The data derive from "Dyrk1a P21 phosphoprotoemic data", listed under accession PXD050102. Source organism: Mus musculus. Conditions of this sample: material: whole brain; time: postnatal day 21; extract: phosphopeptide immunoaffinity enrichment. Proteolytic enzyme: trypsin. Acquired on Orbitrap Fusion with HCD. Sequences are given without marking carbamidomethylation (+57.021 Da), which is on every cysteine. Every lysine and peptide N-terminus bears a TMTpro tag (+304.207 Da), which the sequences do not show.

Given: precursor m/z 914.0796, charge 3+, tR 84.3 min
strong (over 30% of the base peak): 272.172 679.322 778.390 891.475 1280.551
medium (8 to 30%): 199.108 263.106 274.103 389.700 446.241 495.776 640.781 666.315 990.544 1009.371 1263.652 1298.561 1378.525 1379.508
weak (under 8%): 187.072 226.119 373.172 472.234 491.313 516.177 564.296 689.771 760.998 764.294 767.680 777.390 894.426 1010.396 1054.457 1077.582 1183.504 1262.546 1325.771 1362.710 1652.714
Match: GSDDVLVSGEVPECEVGHMS[+79.9663]PR, probability 99%
Modified residues: phosphorylation on S20
Backbone bonds with an ion: 10 of 21
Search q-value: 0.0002
Organism: Mus musculus
Order taken from the database: G1-D3, G9-E10, P12-V16, G17-S20, P21-R22
Interpreted peaks: 187.072 internal GE, 272.172 y2, 274.103 internal SGE, 373.172 internal VSGE, 472.234 y4-98, 516.177 internal PECE, 564.296 b3, 640.781 y11-98^2+, 666.315 y6-98, 679.322 b4, 689.771 y11^2+, 764.294 y6, 778.390 b5, 891.475 b6, 894.426 y8-98, 990.544 b7, 1054.457 y9-98, 1077.582 b8, 1183.504 y10-98, 1263.652 b10, 1280.551 y11-98, 1362.710 b11, 1378.525 y11, 1652.714 y15-98